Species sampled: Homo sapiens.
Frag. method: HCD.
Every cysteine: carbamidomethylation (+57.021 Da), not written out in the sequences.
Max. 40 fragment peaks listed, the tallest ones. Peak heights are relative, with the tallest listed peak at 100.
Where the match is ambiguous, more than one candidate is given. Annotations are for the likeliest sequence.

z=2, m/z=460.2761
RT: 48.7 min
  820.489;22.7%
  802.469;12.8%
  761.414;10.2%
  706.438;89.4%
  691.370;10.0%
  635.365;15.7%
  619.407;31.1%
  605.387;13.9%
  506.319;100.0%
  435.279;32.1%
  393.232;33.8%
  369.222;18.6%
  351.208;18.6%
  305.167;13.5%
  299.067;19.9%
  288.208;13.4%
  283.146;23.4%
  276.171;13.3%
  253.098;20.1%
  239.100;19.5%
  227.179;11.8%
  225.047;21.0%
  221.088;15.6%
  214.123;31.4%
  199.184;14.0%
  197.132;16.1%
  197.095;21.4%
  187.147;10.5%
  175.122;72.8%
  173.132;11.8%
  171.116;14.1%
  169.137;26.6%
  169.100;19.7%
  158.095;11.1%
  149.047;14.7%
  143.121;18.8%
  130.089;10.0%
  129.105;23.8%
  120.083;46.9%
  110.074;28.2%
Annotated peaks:
* 706.438 = y(6)
* 175.122 = y(1)
* 120.083 = immonium F
* 393.232 = y(3)
* 214.123 = b(2)
* 283.146 = b(3)-H2O
* 197.095 = b(2)-NH3
* 305.167 = y(2)-NH3
* 802.469 = y(7)-H2O
* 158.095 = y(1)-NH3
Putative peptide: VNSILAFR
Probability correct: 0.70
Alternatives: something unlisted (confidence 0.30)
Neutral mass: 918.538 Da